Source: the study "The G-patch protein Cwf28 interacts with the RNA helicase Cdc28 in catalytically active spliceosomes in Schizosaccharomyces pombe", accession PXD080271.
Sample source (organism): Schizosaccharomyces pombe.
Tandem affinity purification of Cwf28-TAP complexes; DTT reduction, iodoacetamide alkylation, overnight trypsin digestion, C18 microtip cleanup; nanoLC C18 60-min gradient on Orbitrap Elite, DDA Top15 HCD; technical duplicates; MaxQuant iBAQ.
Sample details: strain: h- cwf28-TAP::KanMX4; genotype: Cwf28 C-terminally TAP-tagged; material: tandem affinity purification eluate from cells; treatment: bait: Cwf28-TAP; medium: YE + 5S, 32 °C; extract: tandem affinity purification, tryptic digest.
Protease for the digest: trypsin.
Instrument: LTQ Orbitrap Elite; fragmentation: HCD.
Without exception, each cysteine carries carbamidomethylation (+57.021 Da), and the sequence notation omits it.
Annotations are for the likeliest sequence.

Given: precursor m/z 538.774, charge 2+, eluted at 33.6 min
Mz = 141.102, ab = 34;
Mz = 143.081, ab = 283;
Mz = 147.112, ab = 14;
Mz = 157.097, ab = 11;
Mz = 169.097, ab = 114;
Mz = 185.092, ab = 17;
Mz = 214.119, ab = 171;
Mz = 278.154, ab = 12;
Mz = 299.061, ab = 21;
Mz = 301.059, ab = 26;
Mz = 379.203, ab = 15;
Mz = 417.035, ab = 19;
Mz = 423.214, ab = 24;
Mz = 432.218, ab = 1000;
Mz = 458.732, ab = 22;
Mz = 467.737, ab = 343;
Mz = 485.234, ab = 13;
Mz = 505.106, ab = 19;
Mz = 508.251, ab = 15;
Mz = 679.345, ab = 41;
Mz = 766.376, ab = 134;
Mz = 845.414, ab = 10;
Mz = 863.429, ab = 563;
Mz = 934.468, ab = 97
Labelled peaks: {"internal AP-CO": 141.102, "b2+": 143.081, "y1+": 147.112, "internal PS-CO": 157.097, "internal AP": 169.097, "internal PS": 185.092, "b3+": 214.119, "y2+": 278.154, "y3+": 379.203, "y8-H2O++": 423.214, "y8++": 432.218, "y9-H2O++": 458.732, "y9++": 467.737, "b6+": 485.234, "y6+": 679.345, "y7+": 766.376, "y8-H2O+": 845.414, "y8+": 863.429, "y9+": 934.468}
Best hit: AAAPSSNVTMK (almost certain, 99%)
Elemental formula: C44H77N13O16S
Calculated mass: 1075.5332 Da
Explained intensity: 97%
Residues whose order the peaks leave open: N7-V8